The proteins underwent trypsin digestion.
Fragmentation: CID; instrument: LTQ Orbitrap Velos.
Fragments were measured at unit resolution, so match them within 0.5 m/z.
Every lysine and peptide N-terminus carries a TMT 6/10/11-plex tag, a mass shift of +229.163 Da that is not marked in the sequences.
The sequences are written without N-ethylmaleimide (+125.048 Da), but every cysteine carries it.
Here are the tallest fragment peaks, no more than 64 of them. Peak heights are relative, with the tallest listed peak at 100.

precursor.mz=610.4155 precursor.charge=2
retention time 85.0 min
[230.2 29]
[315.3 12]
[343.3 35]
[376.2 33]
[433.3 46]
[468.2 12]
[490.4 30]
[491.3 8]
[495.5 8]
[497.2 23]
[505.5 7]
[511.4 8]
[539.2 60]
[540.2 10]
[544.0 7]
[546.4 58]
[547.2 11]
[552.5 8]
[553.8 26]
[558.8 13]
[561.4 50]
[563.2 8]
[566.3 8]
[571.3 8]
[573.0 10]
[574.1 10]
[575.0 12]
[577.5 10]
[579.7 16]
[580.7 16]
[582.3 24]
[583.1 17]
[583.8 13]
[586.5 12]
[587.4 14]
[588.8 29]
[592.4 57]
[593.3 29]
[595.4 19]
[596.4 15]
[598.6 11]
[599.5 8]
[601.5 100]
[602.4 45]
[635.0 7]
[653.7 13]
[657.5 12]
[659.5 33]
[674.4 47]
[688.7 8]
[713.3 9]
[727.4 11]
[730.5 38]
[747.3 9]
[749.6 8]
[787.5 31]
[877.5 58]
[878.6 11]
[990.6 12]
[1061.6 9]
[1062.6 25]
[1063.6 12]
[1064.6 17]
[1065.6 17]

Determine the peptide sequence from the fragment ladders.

With a charge of 2+, the precursor at m/z 610.4155 amounts to 1218.816 Da as a neutral molecule.

From the C-terminus, the y series, with water plus one proton (19.018) as its origin:
y1 376.2: +357.2 = K(+229.16)
y2 433.3: +57.1 = G
y3 546.4: +113.1 = L/I
y4 659.5: +113.1 = L/I
y5 730.5: +71.0 = A
y6 877.5: +147.0 = F
Step from the final y ion to the whole peptide (MH+): 342.3 = L/I with the terminal +229.16

b series, reading in from the N-terminus, initial value a proton (1.007):
b1 343.3: +342.3 = L/I with the terminal +229.16
b2 490.4: +147.1 = F
b3 561.4: +71.0 = A
b4 674.4: +113.0 = L/I
b5 787.5: +113.1 = L/I
Between the last b ion and the whole peptide (MH+ - H2O): 414.3 = possibly C(+125.05) + W, or G + K(+229.16) (order not shown)

For the matched peptide, LFAIIGK, the calculated mass is 1218.811 Da. The steps do not tell L from I, so the letters chosen there are not shown by the ladders.

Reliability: confident, 98%
Peak identities:
| m/z | ion |
|---|---|
| 315.3 | a1+ |
| 343.3 | b1+ |
| 376.2 | y1+ |
| 433.3 | y2+ |
| 490.4 | b2+ |
| 491.3 | b2+ isotope |
| 546.4 | y3+ |
| 547.2 | y3+ isotope |
| 561.4 | b3+ |
| 601.5 | parent-H2O++ |
| 659.5 | y4+ |
| 674.4 | b4+ |
| 730.5 | y5+ |
| 787.5 | b5+ |
| 877.5 | y6+ |
| 878.6 | y6+ isotope |